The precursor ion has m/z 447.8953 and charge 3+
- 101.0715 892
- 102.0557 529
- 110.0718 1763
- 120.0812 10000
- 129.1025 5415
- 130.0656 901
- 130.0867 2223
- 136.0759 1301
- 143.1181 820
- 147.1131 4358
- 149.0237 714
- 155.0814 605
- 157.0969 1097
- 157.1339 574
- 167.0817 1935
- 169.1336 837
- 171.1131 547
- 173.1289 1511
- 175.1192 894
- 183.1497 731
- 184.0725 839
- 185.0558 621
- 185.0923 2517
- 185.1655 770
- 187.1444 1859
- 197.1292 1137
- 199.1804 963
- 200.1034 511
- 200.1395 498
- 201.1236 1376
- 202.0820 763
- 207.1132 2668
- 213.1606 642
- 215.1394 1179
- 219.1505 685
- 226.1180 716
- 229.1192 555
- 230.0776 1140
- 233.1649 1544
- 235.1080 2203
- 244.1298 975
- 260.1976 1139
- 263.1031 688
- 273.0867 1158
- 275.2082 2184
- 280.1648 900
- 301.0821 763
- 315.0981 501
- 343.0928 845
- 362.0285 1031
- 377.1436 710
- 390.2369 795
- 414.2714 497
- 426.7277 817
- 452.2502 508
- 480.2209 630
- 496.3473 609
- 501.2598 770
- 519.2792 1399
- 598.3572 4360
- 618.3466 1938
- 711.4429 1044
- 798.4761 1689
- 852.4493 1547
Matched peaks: 147.11 = y1 | 275.21 = y2 | 390.24 = y3 | 519.28 = y4 | 618.35 = y5 | 852.45 = y7 | 426.73 = y7^2+ | 230.08 = b2 | 377.14 = b3 | 129.10 = y1-H2O | 130.09 = y1-NH3 | 202.08 = a2 | 102.06 = E immonium | 120.08 = F immonium
Candidate: NDFISFVEDKK
Posterior probability: 99%
Mods: none
Calculated mass: 1340.6612 Da
Mass error: +2.1 ppm
Share of listed intensity explained: 38%
Taxon: Caenorhabditis elegans
Observed mass: 1340.664 Da
Residues whose order the peaks leave open: N1-D2, S5-F6

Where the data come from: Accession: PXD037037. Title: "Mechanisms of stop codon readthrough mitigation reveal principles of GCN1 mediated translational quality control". Species in the dataset: Caenorhabditis elegans and Homo sapiens. The digest was prepared with trypsin. These are HCD spectra acquired on Q Exactive HF.